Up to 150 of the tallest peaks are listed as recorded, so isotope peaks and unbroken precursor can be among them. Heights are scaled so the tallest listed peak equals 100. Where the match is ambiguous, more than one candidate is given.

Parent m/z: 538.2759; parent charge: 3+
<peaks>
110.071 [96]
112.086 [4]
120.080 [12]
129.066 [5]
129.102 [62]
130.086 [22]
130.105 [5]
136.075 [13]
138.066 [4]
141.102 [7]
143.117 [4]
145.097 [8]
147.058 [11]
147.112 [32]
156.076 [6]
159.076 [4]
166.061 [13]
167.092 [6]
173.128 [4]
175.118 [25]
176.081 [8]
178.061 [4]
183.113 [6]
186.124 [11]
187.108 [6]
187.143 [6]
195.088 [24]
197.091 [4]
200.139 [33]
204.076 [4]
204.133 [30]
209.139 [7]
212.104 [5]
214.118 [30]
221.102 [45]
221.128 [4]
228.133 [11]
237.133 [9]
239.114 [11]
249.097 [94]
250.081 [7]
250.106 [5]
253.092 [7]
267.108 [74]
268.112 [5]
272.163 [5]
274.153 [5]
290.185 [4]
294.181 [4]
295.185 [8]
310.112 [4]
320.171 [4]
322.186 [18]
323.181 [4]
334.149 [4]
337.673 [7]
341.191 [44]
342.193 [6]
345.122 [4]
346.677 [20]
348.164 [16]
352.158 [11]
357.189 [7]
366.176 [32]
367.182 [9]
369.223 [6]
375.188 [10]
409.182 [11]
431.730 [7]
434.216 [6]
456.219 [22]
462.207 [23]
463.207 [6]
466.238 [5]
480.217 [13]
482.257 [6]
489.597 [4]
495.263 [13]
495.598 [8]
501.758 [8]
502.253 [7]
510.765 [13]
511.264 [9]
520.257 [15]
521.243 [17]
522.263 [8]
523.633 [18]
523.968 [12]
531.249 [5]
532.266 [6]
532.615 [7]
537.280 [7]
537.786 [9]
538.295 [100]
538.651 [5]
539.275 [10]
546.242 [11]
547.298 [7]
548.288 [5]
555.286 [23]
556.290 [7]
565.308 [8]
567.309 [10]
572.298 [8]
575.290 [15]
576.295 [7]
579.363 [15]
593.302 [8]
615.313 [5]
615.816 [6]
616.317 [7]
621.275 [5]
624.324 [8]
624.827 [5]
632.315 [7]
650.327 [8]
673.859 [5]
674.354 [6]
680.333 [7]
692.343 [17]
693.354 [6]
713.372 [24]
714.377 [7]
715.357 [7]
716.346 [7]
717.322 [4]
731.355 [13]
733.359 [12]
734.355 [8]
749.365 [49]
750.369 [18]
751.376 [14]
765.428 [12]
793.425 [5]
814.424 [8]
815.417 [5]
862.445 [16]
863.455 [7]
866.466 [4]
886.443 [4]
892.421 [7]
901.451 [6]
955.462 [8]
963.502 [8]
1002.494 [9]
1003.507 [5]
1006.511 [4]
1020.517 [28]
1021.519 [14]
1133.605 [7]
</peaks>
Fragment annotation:
m/z 147.112: y1 +K
m/z 204.133: y2 +G
m/z 341.191: y3 +H
m/z 456.219: y4 +D
m/z 555.286: y5 +V
m/z 692.343: y6 +H
m/z 346.677: y6²⁺
m/z 749.365: y7 +G
m/z 375.188: y7²⁺
m/z 862.445: y8 +I
m/z 431.730: y8²⁺
m/z 963.502: y9 +T
m/z 482.257: y9²⁺
m/z 1020.517: y10 +G
m/z 510.765: y10²⁺
m/z 1133.605: y11 +I
m/z 567.309: y11²⁺
m/z 624.324: y12²⁺ +N
m/z 673.859: y13²⁺ +V
m/z 495.263: y14³⁺ +H
m/z 267.108: b2 +EH
m/z 366.176: b3 +V
m/z 480.217: b4 +N
m/z 593.302: b5 +I
m/z 650.327: b6 +G
m/z 129.102: y1-H2O
m/z 130.086: y1-NH3
m/z 186.124: y2-H2O
m/z 187.108: y2-NH3
m/z 323.181: y3-H2O
m/z 337.673: y6-H2O²⁺
m/z 731.355: y7-H2O
m/z 1002.494: y10-H2O
m/z 501.758: y10-H2O²⁺
m/z 502.253: y10-NH3²⁺
m/z 615.313: y12-H2O²⁺
m/z 615.816: y12-NH3²⁺
m/z 249.097: b2-H2O
m/z 348.164: b3-H2O
m/z 462.207: b4-H2O
m/z 575.290: b5-H2O
m/z 632.315: b6-H2O
m/z 733.359: b7-H2O
m/z 239.114: a2
m/z 565.308: a5
m/z 532.266: prec-H2O³⁺
m/z 159.076: internal-GT
m/z 167.092: internal-GH-CO
m/z 195.088: internal-GH
m/z 200.139: internal-NI-CO
m/z 209.139: internal-HV-CO
m/z 214.118: internal-VN
m/z 228.133: internal-NI
m/z 237.133: internal-HV
m/z 253.092: internal-DH
m/z 310.112: internal-DHG
m/z 352.158: internal-HVD
m/z 409.182: internal-GHVD
m/z 110.071: imm H
m/z 130.105: y1-H2O iso1
m/z 268.112: b2 iso1
m/z 342.193: y3 iso1
m/z 367.182: b3 iso1
m/z 463.207: b4-H2O iso1
m/z 495.598: y14³⁺ iso1
m/z 511.264: y10²⁺ iso1
m/z 556.290: y5 iso1
m/z 576.295: b5-H2O iso1
m/z 616.317: y12-NH3²⁺ iso1
m/z 624.827: y12²⁺ iso1
m/z 750.369: y7 iso1
m/z 751.376: y7 iso2
m/z 863.455: y8 iso1
m/z 1021.519: y10 iso1
Call: EHVNIGTIGHVDHGK (very high)
PTMs: none; Elemental formula: C69H109N23O22; Precursor mass error: -3.6 ppm; Intensity explained: 64%; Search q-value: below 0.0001; Precursor neutral mass: 1611.806 Da

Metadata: Cleavage enzyme: trypsin. The mass spectrometer used was Orbitrap Exploris 480, with HCD as the fragmentation method.